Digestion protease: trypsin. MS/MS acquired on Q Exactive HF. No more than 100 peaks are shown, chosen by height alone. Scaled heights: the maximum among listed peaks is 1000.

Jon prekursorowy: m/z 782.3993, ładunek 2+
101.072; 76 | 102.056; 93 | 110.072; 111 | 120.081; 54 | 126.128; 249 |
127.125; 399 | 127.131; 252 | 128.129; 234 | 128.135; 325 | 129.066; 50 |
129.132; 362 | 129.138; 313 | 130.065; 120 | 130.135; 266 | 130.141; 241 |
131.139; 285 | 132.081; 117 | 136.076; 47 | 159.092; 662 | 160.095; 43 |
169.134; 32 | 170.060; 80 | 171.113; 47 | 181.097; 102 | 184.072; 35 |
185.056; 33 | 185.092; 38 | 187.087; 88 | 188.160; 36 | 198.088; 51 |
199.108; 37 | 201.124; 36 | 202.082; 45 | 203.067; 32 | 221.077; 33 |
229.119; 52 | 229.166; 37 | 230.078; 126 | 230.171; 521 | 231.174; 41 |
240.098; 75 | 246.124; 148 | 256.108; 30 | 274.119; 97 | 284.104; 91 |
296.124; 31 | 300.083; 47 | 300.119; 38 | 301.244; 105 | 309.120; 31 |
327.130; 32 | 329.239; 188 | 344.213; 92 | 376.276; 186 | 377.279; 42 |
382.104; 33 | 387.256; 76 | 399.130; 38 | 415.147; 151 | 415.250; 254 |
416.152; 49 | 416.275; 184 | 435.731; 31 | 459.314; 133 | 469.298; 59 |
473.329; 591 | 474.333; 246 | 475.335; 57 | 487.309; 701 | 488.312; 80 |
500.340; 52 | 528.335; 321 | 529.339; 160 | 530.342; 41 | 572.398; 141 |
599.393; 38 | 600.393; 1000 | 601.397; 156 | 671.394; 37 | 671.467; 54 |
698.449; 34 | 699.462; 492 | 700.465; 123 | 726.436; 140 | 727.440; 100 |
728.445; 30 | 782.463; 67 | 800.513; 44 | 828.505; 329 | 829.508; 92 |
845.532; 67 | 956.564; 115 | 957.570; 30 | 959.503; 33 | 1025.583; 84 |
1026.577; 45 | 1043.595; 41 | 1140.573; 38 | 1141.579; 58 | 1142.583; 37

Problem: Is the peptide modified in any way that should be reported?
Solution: Yes. To be listed: a TMT 6/10/11-plex tag on the N-terminus.

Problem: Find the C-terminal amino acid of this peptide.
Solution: Serine, i.e. S.

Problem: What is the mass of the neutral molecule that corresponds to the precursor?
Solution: First m/z − 1.00728, then × 2: 1562.784 Da.

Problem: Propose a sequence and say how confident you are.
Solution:
1. (tmt)-VSAIVEQSWNDS (99%)

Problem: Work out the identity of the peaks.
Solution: 600.393 = b4; 487.309 = b3; 159.092 = imm W; 230.171 = intact tag; 699.462 = b5; 127.125 = reporter; 129.132 = reporter; 828.505 = b6; 128.135 = reporter; 129.138 = reporter; 131.139 = reporter; 130.135 = reporter; 127.131 = reporter; 126.128 = reporter; 130.141 = reporter; 128.129 = reporter; 329.239 = b1; 416.275 = b2; 601.397 = b4+i; 246.124 = internal-SW-CO; 572.398 = a4; 459.314 = a3; 230.078 = internal-ND; 700.465 = b5+i; 956.564 = b7; 301.244 = a1; 274.119 = internal-SW; 102.056 = imm E; 829.508 = b6+i; 1025.583 = b8-H2O; 488.312 = b3+i; 101.072 = imm Q; 469.298 = b3-H2O; 671.467 = a5; 229.119 = internal-VE; 202.082 = internal-ND-CO; 800.513 = a6; 160.095 = imm W+i; 231.174 = intact tag+i; 1043.595 = b8; 201.124 = internal-VE-CO; 221.077 = y2; 203.067 = y2-H2O; 256.108 = internal-SW-H2O; 957.570 = b7+i